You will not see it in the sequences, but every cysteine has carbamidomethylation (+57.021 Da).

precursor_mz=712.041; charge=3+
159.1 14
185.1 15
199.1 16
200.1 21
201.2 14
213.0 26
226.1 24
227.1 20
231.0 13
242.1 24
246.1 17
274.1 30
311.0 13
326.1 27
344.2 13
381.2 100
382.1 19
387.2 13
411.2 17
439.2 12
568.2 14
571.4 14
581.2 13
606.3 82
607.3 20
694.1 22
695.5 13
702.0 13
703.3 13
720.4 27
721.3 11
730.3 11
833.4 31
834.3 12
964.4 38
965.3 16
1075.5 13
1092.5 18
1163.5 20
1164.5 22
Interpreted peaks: [(381.2, "y3"), (606.3, "y5"), (720.4, "y6"), (833.4, "y7"), (964.4, "y8"), (1092.5, "y9"), (1163.5, "y10"), (231.0, "b2"), (344.2, "b3"), (730.3, "b6"), (1075.5, "y9-NH3"), (213.0, "b2-H2O"), (326.1, "b3-H2O"), (439.2, "b4-H2O"), (159.1, "imm W"), (382.1, "y3 M+1"), (607.3, "y5 M+1"), (721.3, "y6 M+1"), (834.3, "y7 M+1"), (965.3, "y8 M+1")]
Leading candidate: ETLISWLQAQMLNPQPEK(+8.01)
Match probability: 0.99
Share of listed intensity explained: 60%
Source protein: Exportin-T (XPOT, O43592)
Residues: 81-98
Neutral mass: 2133.101 Da
Stretches of unproven order: E1-T2, I4-W6, L7-Q8, P14-Q15, P16-K18

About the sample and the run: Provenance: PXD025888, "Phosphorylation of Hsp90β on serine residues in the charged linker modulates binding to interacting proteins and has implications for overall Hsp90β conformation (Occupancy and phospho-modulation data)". Source species: Homo sapiens. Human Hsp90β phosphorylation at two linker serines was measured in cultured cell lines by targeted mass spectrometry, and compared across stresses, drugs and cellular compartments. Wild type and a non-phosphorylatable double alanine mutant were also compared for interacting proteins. Data acquired on Orbitrap Fusion. The fragment scans are low resolution (about ±0.5 m/z).